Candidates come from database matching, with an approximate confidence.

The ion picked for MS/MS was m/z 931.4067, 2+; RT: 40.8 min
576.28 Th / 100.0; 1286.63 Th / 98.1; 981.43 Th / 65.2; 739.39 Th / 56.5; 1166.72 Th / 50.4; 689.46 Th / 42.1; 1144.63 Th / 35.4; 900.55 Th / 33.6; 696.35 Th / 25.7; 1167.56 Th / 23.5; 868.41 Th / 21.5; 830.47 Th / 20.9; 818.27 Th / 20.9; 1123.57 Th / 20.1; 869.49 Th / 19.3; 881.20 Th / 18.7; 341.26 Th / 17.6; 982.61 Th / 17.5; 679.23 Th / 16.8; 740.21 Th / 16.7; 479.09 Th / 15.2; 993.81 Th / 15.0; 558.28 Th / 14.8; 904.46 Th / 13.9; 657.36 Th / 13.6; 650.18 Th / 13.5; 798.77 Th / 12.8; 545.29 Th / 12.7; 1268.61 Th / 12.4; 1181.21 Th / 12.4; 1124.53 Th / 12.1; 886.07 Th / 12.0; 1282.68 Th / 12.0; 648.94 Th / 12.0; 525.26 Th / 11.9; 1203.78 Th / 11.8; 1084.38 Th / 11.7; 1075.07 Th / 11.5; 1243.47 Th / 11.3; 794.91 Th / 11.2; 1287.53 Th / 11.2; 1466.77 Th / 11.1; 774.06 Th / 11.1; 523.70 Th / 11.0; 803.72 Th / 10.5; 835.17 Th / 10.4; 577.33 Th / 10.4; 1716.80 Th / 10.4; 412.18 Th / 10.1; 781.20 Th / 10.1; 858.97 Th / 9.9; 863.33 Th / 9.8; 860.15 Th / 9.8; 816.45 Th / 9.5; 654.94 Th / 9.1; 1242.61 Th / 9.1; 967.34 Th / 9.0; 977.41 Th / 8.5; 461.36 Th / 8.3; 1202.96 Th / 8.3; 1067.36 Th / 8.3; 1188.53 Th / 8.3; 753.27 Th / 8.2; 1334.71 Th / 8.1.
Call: TTC[Carbamidomethyl]W[Dioxidation]DGKLEYPTC[Carbamidomethyl]AK [85%]
Modifications: carbamidomethylation on C3, dioxidation on W4 and carbamidomethylation on C13; Precursor mass error: -1.8 ppm; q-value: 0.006; Order not fixed by the main ion series: C3-D5, T12-K15
Matched peaks:
m/z 479.09: y4
m/z 558.28: y5-H2O
m/z 576.28: y5
m/z 577.33: y5+i
m/z 696.35: b5
m/z 739.39: y6
m/z 740.21: y6+i
m/z 753.27: b6
m/z 830.47: y13(2+)
m/z 863.33: b7-H2O
m/z 868.41: y7
m/z 881.20: b7 or y14(2+)
m/z 977.41: b8-NH3
m/z 981.43: y8
m/z 982.61: y8+i
m/z 1123.57: b9
m/z 1124.53: b9+i
m/z 1166.72: y10
m/z 1167.56: y10+i
m/z 1268.61: b10-H2O
m/z 1286.63: b10
m/z 1287.53: b10+i
m/z 1466.77: b12-H2O

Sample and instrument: Sample source (organism): Homo sapiens. Recorded for this sample: material: blood plasma, immunodepleted of 14 abundant proteins. Proteins were digested with trypsin. Mass spectrometer LTQ Orbitrap Elite, fragmentation CID. Fragment m/z values are accurate only to about 0.5.